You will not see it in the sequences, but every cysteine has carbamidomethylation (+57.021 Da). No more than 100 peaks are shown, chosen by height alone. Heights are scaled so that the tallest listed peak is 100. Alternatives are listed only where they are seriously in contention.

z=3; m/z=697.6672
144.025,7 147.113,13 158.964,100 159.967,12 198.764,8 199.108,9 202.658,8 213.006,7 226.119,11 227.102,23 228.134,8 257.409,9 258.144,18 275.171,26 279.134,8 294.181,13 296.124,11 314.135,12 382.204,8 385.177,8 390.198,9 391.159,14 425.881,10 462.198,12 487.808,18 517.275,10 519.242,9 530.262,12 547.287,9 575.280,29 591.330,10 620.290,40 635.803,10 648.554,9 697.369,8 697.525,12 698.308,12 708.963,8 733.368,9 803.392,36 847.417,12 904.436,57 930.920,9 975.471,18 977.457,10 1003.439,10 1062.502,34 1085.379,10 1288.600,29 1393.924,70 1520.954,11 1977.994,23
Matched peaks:
ion	m/z
y1 +K	147.11
y2 +Q	275.17
y3 +D	390.20
y4 +E	519.24
y5 +T	620.29
y6 +L	733.37
y7 +N	847.42
y8 +G	904.44
y9 +A	975.47
y10 +S	1062.50
y12 +PE	1288.60
b4	391.16
b5 +A	462.20
b6 +L	575.28
b8 +LD	803.39
y2-NH3	258.14
y12-H2O(2+)	635.80
a6	547.29
int(PE-CO)	199.11
int(PE)	227.10
int(NL)	228.13
int(PES-H2O)	296.12
int(PES)	314.14
Assignment: FGADALLDPESAGNLTEDQK (firm, 99%)
Elemental formula: C89H139N23O35; Monoisotopic mass: 2089.9804 Da; Mass error: -0.3 ppm; Matched intensity: 50%; Cleavages seen: 14 of 19; Species: Nitrososphaera viennensis; Precursor neutral mass: 2089.980 Da; Residues the ladder does not order: F1-D4, L7-D8, P9-E10

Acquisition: Derived from Nitrososphaera viennensis EN76. Sample conditions: strain: EN76; material: membrane fraction; medium: freshwater medium with ammonium chloride and pyruvate; setting: continuous bioreactor culture; extract: n-dodecyl-beta-D-maltoside solubilised membrane proteins, gel bands. The protease here was trypsin. Spectrometer: Q Exactive HF. Charge deconvolution was applied to those fragments whose charge was readable.